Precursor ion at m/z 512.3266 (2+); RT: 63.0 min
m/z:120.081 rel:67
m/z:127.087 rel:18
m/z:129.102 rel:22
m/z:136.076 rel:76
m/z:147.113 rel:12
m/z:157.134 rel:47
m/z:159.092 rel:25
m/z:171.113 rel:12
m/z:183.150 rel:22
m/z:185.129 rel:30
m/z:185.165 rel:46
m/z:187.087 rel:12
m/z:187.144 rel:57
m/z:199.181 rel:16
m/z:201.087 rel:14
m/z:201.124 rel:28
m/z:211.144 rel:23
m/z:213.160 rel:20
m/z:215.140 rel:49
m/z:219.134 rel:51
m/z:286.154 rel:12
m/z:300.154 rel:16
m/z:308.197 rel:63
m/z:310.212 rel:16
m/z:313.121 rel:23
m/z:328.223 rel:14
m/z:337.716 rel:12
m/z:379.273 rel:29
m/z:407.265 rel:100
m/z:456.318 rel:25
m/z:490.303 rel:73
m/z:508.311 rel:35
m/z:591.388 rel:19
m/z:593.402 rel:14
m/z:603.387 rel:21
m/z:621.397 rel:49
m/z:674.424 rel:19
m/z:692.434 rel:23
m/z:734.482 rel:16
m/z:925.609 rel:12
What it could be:
1) LAPPLVTLLS 85%
Modifications: none
Molecular formula: C49H86N10O13
Theoretical neutral mass: 1022.6376 Da
Error: +1.0 ppm
Matched intensity: 18%
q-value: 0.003
Termini: one end was not made by the enzyme
Residues the ladder does not order: L1-A2, P3-V6, L9-S10
Marked peaks: 157.134 -> a_2, 185.129 -> b_2, 201.124 -> y_2-H2O, 219.134 -> y_2, 591.388 -> b_6, 674.424 -> b_7-H2O, 692.434 -> b_7

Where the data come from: Sample organism: Mus musculus. Recorded for this sample: material: kidney mitochondrial membranes; genotype: wild type; health: healthy; time: age 4-5 weeks. Digestion enzyme: trypsin. Acquisition: HCD on Q Exactive HF.